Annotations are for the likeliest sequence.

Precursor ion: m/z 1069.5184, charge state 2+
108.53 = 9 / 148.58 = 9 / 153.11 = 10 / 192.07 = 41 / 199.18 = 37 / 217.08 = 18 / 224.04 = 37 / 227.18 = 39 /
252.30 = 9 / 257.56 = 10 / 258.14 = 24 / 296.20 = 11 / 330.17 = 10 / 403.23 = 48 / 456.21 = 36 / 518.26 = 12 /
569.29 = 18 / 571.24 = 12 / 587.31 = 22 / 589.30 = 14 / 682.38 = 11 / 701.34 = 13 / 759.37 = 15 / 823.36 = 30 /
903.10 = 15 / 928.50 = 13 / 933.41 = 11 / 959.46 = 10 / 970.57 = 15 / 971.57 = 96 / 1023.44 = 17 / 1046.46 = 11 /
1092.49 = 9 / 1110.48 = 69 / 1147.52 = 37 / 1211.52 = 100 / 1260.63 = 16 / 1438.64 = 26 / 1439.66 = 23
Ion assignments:
y12: 1211.52
y11: 1110.48
y4: 403.23
b2: 227.18
a2: 199.18
y12-CH4SO: 1147.52
y8: 823.36
y14: 1438.64
y2-NH3: 258.14
b6: 587.31
b6-H2O: 569.29
int(SE): 217.08
y10: 1023.44
y6: 589.30
y5: 518.26
b7-H2O: 682.38
b3-H2O: 296.20
int(LSE): 330.17
Shortlist: {"ILSESGLNITSAESM(ox)ADGAQK": "confident, 99%"}
Monoisotopic mass: 2137.0209 Da
Mass error: +0.6 ppm
Bond coverage: 10 of 20
Neutral mass: 2137.022 Da
Stretches of unproven order: S3-G6, N8-I9, A12-E13, S14-M15, G18-K21

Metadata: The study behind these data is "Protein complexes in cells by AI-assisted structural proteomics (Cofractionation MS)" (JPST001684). The biological material was derived from Bacillus subtilis subsp. subtilis str. 168. Sample conditions: strain: 168. The proteins had been digested by trypsin. Note that the instrument was Q Exactive.